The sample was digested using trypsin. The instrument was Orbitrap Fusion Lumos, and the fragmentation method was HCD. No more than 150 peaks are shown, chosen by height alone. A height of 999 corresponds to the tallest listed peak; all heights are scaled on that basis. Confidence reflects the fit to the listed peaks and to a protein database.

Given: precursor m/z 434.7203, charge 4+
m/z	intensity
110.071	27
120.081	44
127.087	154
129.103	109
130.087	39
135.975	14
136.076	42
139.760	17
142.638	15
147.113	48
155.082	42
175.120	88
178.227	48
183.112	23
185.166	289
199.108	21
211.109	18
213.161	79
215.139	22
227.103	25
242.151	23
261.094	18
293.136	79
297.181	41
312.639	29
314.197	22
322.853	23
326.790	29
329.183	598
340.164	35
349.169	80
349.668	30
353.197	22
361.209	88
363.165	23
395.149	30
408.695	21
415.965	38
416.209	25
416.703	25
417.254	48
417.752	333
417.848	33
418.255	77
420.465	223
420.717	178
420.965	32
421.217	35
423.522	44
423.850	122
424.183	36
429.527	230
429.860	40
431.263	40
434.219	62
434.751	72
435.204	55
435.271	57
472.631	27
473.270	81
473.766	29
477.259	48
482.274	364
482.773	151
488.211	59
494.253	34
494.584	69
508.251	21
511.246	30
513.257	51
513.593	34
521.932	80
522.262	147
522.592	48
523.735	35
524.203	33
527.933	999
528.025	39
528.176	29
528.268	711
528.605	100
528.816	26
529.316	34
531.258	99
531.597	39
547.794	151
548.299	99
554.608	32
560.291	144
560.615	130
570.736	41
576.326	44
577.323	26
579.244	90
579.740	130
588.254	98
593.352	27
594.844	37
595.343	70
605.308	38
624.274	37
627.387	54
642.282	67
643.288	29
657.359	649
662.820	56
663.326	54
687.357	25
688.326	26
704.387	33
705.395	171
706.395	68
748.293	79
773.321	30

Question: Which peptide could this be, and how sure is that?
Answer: GPTRDDMEIQVYRR [0.99]

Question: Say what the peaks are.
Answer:
a2+	127.087
imm. Y	136.076
b2+	155.082
y1+	175.120
y4++	297.181
b6-H2O++	312.639
y2-NH3+	314.197
y5++	361.209
y6++	417.752
y6++ isotope	418.255
y13++++	420.465
y13++++ isotope	420.717
y13++++ 2nd isotope	420.965
y13++++ 3rd isotope	421.217
y7-H2O++	473.270
y7-NH3++	473.766
y3-NH3+	477.259
y7++	482.274
y7++ isotope	482.773
internal-TRDD	488.211
y11+++	494.253
y12+++	527.933
y12+++ isotope	528.268
y12+++ 2nd isotope	528.605
y8++	547.794
y8++ isotope	548.299
y13+++	560.291
y4-NH3+	576.326
y4+	593.352
y9++	605.308
b6-H2O+	624.274
b6+	642.282
b6+ isotope	643.288
y10++	662.820
y10++ isotope	663.326
y5-NH3+	704.387
b7+	773.321